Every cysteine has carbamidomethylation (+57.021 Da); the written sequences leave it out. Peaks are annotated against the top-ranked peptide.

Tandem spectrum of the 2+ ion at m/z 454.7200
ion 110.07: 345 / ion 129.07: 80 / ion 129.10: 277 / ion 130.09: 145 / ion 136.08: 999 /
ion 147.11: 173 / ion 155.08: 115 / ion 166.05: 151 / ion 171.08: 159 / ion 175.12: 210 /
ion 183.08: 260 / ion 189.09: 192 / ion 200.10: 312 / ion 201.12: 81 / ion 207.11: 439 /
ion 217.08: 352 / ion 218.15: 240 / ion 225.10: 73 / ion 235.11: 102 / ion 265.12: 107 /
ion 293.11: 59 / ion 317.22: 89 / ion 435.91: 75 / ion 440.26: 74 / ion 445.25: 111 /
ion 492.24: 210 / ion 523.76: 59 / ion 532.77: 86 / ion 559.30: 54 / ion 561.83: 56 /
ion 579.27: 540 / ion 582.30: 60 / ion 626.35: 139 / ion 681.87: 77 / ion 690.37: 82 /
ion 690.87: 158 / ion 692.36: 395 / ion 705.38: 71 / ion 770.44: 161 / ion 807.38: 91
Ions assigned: 175.12 [y1]; 189.09 [a2]; 217.08 [b2]; 492.24 [y4]; 579.27 [y5]; 692.36 [y6]; 807.38 [y7]
Possible peptides:
* TDLSTTDR (prob. 0.99)
Explained intensity: 27%
Backbone bonds with an ion: 5 of 7
Protein match: Pre-mRNA-processing protein 45 (A0A0F7SJZ5)
Protein's organism: Phaffia rhodozyma
Measured neutral mass: 907.425 Da
Residues whose order the peaks leave open: T5-D7

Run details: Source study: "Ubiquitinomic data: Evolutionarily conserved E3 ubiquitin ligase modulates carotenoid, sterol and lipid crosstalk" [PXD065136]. The sample was taken from Phaffia rhodozyma. The study asks how the E3 ubiquitin ligase PTR1 regulates carotenoid, sterol and lipid metabolism in the astaxanthin-producing yeast Xanthophyllomyces dendrorhous. Ubiquitinated peptides from wild-type strain CBS 6938 cells were compared with those from a PTR1-disrupted mutant. Sample details: strain: CBS 6938; genotype: wild type; material: cells; time: 12 h culture; extract: K-ε-GG ubiquitin remnant peptide enrichment. enzyme=trypsin. Acquired on Q Exactive HF-X with HCD.